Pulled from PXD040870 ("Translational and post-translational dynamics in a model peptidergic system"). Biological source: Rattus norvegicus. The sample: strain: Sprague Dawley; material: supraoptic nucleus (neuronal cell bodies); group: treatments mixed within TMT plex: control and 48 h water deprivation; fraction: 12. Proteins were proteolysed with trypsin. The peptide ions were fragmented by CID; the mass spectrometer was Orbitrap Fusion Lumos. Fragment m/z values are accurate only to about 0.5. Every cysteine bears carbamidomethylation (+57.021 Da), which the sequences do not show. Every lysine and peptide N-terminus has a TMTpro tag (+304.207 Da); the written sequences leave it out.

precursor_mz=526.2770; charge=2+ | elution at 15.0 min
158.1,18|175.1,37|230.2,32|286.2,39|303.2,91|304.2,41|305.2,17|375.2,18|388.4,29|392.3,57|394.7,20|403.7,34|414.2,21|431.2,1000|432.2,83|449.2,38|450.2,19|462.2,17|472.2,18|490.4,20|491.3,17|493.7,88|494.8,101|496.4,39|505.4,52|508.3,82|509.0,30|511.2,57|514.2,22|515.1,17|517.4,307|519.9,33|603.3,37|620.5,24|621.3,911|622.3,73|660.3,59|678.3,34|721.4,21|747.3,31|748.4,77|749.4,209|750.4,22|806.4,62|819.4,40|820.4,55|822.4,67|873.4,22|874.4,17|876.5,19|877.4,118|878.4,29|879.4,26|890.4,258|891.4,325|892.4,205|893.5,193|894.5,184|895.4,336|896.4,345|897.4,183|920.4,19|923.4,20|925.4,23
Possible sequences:
* SGGN(deam)GAGAR, 0.99
Theoretical neutral mass: 1050.5379 Da
Error: +1.5 ppm
Bond coverage: 7 of 8
Species: Rattus norvegicus
Neutral mass: 1050.539 Da
Assigned peaks:
158.1,18 (?)|175.1,37 (y1)|230.2,32 (?)|286.2,39 (y3-NH3)|303.2,91 (y3)|304.2,41 (?)|305.2,17 (?)|375.2,18 (?)|388.4,29 (?)|392.3,57 (b1)|394.7,20 (?)|403.7,34 (?)|414.2,21 (y5-NH3)|431.2,1000 (y5)|432.2,83 (y5 13C)|449.2,38 (b2)|450.2,19 (?)|462.2,17 (?)|472.2,18 (?)|490.4,20 (?)|491.3,17 (?)|493.7,88 (?)|494.8,101 (?)|496.4,39 (?)|505.4,52 (?)|508.3,82 (?)|509.0,30 (?)|511.2,57 (?)|514.2,22 (?)|515.1,17 (?)|517.4,307 (prec-H2O++)|519.9,33 (?)|603.3,37 (?)|620.5,24 (?)|621.3,911 (b4)|622.3,73 (b4 13C)|660.3,59 (?)|678.3,34 (b5)|721.4,21 (a6)|747.3,31 (?)|748.4,77 (?)|749.4,209 (b6)|750.4,22 (b6 13C)|806.4,62 (b7)|819.4,40 (?)|820.4,55 (?)|822.4,67 (?)|873.4,22 (?)|874.4,17 (?)|876.5,19 (?)|877.4,118 (b8)|878.4,29 (b8 13C)|879.4,26 (?)|890.4,258 (?)|891.4,325 (?)|892.4,205 (?)|893.5,193 (?)|894.5,184 (?)|895.4,336 (?)|896.4,345 (?)|897.4,183 (?)|920.4,19 (?)|923.4,20 (?)|925.4,23 (?)